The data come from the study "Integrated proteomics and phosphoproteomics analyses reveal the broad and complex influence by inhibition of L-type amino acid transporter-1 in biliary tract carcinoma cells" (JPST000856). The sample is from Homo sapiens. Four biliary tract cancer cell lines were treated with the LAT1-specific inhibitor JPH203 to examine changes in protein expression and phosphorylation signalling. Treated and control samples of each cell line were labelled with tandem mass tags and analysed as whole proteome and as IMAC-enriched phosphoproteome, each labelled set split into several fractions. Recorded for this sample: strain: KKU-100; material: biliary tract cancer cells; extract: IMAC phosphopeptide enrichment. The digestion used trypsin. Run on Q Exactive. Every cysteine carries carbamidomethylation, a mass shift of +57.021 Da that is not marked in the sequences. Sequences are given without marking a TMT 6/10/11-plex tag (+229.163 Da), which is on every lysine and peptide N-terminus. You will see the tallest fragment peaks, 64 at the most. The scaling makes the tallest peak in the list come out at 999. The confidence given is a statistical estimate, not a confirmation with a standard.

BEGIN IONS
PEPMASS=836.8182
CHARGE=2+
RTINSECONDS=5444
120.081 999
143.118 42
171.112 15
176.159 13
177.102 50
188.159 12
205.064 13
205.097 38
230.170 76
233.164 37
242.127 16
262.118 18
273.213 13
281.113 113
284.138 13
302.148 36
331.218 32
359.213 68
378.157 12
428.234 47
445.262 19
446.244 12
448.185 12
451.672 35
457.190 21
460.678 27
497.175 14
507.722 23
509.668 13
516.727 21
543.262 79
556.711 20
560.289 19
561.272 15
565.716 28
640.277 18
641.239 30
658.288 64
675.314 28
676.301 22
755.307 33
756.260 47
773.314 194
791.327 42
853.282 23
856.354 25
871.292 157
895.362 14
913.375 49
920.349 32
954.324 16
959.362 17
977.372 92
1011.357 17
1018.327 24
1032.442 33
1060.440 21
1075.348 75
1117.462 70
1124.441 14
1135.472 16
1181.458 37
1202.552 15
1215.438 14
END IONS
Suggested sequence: ES[Phospho]DDDM[Oxidation]GFGLFD 0.99
Mods: phosphorylation on S2 and oxidation on M6
Formula: C65[13C]4H99N13[15N]O30PS
Error: +0.2 ppm
Explained intensity: 74%
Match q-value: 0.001
Observed mass: 1671.622 Da
Specificity: one end was not made by the enzyme
Stretches of unproven order: S2-D3, F8-L10, F11-D12
Labelled peaks: [(281.113, "y(2)"), (359.213, "b(1)"), (641.239, "b(3)"), (756.260, "b(4)"), (871.292, "b(5)"), (1018.327, "b(6)"), (1075.348, "b(7)"), (428.234, "b(2)-H3PO4"), (543.262, "b(3)-H3PO4"), (658.288, "b(4)-H3PO4"), (773.314, "b(5)-H3PO4"), (853.282, "b(5)-H2O"), (920.349, "b(6)-H3PO4"), (954.324, "b(6)-CH4SO"), (977.372, "b(7)-H3PO4"), (1011.357, "b(7)-CH4SO"), (1124.441, "b(8)-H3PO4"), (1181.458, "b(9)-H3PO4"), (1215.438, "b(9)-CH4SO"), (331.218, "a(1)"), (143.118, "internal GL-CO"), (171.112, "internal GL"), (177.102, "internal GF-CO"), (205.064, "internal M[Oxidation]G"), (205.097, "internal GF"), (262.118, "internal GFG"), (120.081, "Imm-F"), (230.170, "intact tag")]